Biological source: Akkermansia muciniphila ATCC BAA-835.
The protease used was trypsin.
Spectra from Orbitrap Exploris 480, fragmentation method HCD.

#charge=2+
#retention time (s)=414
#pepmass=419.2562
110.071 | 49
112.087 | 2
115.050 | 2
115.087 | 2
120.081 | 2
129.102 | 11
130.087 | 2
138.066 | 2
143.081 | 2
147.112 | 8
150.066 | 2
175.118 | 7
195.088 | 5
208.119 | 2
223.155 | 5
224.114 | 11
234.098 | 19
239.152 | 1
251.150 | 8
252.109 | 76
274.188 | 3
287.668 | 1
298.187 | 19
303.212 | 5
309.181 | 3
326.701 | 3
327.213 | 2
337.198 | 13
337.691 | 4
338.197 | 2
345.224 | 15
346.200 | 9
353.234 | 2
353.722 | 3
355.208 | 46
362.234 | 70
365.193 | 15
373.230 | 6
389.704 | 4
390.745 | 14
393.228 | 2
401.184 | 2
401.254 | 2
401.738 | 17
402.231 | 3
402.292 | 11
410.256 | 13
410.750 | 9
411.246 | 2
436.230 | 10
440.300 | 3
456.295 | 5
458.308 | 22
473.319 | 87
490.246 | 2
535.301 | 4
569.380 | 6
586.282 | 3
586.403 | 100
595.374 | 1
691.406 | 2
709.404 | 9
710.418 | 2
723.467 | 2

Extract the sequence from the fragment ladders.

For the precursor at m/z 419.2562 in charge state 2+, the neutral mass is 836.498 Da.

y series (read from the C-terminus; start 19.018, water plus a proton):
y1 147.112: +128.094 = K
y2 303.212: +156.100 = R
y4 473.319: +170.107 = a mass that would fit A + V, or G + L/I
y5 586.403: +113.084 = L/I
y6 723.467: +137.064 = H
Interval from the last y ion to the full peptide (MH+): 114.04 = a gap consistent with N, or G + G

b ladder (N-terminus first), start = proton (1.007):
b(n) 115.050: +114.043 = a gap consistent with N, or G + G
b(n) 252.109: +137.059 = H
b(n) 365.193: +113.084 = L/I
b(n) 436.230: +71.037 = A
b(n) 535.301: +99.071 = V
b(n) 691.406: +156.105 = R
Delta mass, final b ion to full peptide (MH+ minus water): 128.09 = K

Result: <gap 114.043>HLAVRK, incomplete where a mass is shown. Mass does not tell L from I, so L stands for either.

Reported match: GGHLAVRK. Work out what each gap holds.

114.043 = GG (calculated 114.043)
Its calculated mass is 836.498 Da, and the precursor gives 836.498.

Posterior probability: 99%
Fragment ions: 147.112 (y1), 303.212 (y2), 473.319 (y4), 586.403 (y5), 723.467 (y6), 362.234 (y6^2+), 390.745 (y7^2+), 115.050 (b2), 252.109 (b3), 365.193 (b4), 436.230 (b5), 535.301 (b6), 691.406 (b7), 346.200 (b7^2+), 129.102 (y1-18), 130.087 (y1-17), 456.295 (y4-17), 569.380 (y5-17), 353.722 (y6-17^2+), 234.098 (b3-18), 337.198 (b7-18^2+), 337.691 (b7-17^2+), 224.114 (a3), 195.088 (GH internal), 223.155 (HL-28 internal), 251.150 (HL internal), 327.213 (AVR internal), 440.300 (LAVR internal), 110.071 (Imm-H), 112.087 (Imm-R-17)